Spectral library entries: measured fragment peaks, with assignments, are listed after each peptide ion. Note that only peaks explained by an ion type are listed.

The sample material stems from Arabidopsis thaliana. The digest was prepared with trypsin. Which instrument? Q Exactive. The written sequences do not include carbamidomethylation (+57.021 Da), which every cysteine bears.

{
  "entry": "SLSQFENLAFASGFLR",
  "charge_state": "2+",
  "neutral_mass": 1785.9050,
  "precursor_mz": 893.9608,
  "msms": [[173.129, 658, "a2"], [175.119, 356, "y1"], [198.087, 28, "int. SQ-H2O"], [201.123, 404, "b2"], [216.098, 377, "int. SQ"], [228.135, 14, "int. NL"], [276.137, 13, "int. QF"], [277.117, 37, "int. FE"], [357.177, 61, "int. ENL"], [363.167, 136, "int. SQF"], [492.292, 117, "y4"], [579.326, 246, "y5"], [633.336, 85, "y6-NH3"], [650.366, 350, "y6"], [797.432, 660, "y7"], [868.466, 999, "y8"], [981.555, 294, "y9"], [1078.564, 15, "y10-NH3"], [1095.596, 551, "y10"], [1207.603, 108, "y11-NH3"], [1224.643, 484, "y11"], [1371.705, 558, "y12"], [1586.796, 133, "y14"]]
}
Probability: 0.99

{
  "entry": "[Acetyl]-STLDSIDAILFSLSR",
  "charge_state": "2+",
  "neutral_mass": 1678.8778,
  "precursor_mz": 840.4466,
  "msms": [[120.081, 202, "immonium F"], [175.120, 394, "y1"], [187.144, 210, "int. TL-CO"], [213.087, 452, "b2-H2O"], [215.140, 68, "int. TL"], [231.097, 150, "b2"], [261.161, 162, "int. LF"], [300.154, 137, "int. IDA"], [316.151, 25, "int. LDS"], [316.184, 112, "a3"], [326.170, 249, "b3-H2O"], [330.166, 294, "int. TLD"], [344.181, 382, "b3"], [375.234, 24, "y3"], [459.211, 24, "b4"], [462.268, 447, "y4"], [528.229, 111, "b5-H2O"], [546.248, 49, "b5"], [609.337, 515, "y5"], [641.321, 50, "b6-H2O"], [722.420, 580, "y6"], [835.502, 225, "y7"], [906.534, 584, "y8"], [1021.569, 999, "y9"], [1134.662, 271, "y10"], [1221.684, 471, "y11"], [1336.706, 510, "y12"]]
}
Probability: 0.99